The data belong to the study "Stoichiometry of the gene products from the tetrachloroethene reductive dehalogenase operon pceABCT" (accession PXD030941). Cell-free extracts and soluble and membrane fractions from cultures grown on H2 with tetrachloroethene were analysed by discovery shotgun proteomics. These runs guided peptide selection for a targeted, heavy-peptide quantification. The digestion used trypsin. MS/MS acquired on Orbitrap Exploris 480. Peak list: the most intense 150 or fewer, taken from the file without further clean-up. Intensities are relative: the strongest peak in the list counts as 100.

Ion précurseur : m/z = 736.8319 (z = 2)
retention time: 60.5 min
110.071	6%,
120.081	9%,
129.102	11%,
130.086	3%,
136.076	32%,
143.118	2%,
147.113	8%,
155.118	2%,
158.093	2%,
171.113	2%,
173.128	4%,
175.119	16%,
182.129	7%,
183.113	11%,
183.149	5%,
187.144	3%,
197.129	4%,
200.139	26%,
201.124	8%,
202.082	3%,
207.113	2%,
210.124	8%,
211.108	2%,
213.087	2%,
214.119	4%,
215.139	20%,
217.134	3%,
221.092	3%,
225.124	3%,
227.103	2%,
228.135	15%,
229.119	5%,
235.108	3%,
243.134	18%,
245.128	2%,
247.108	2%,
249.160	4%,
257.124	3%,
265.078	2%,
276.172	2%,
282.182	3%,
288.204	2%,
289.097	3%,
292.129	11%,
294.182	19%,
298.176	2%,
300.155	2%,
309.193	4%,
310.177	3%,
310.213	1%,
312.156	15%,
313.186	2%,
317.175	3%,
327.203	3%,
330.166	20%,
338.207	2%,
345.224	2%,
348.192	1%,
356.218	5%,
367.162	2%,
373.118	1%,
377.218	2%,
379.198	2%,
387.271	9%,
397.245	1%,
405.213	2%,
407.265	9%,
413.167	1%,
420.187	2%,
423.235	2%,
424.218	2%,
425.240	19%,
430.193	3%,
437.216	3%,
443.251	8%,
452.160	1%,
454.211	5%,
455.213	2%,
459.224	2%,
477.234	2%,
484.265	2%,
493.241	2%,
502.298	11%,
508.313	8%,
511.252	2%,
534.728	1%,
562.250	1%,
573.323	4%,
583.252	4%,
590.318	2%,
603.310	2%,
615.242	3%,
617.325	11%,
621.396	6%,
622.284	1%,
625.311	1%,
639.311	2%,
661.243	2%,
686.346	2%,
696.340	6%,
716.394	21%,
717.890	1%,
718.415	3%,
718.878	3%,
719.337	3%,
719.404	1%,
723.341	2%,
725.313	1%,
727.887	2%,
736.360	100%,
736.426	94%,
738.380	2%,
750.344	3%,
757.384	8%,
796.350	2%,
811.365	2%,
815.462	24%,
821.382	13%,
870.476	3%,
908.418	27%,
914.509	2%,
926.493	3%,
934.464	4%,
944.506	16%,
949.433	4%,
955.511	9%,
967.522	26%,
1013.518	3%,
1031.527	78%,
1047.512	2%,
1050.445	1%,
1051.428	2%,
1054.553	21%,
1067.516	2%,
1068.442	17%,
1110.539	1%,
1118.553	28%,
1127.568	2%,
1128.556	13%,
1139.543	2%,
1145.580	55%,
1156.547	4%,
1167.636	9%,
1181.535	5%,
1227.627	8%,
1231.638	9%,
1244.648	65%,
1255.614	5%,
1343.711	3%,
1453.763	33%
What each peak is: 120.081 [Imm-F]; 129.102 [y1-H2O]; 130.086 [y1-NH3]; 136.076 [Imm-Y]; 147.113 [y1]; 276.172 [y2-H2O]; 292.129 [b3]; 294.182 [y2]; 377.218 [a4]; 405.213 [b4]; 454.211 [y3]; 455.213 [y3 M+1]; 534.728 [y8++]; 583.252 [y4]; 696.340 [y5]; 811.365 [y6]; 908.418 [y7]; 1050.445 [y8-H2O]; 1051.428 [y8-NH3]; 1068.442 [y8]; 1181.535 [y9]
What it could be:
1. GAYIC[Carbamidomethyl]PDIEC[Carbamidomethyl]FK (prob. 90%)
Modified residues: carbamidomethylation on C5 and carbamidomethylation on C10
Molecular formula: C65H97N15O20S2
Calculated mass: 1471.6476 Da
Error: +1.1 ppm
Backbone bonds with an ion: 9 of 11
Apparently also in the isolation window: QVVNSEVVDDVLR/2 at m/z 736.39, with 175.119 [y1]; 228.135 [b2]; 288.204 [y2]; 327.203 [b3]; 387.271 [y3]; 502.298 [y4]; 617.325 [y5]; 716.394 [y6]; 815.462 [y7]; 944.506 [y8]; 1145.580 [y10]; 1244.648 [y11]; 1343.711 [y12]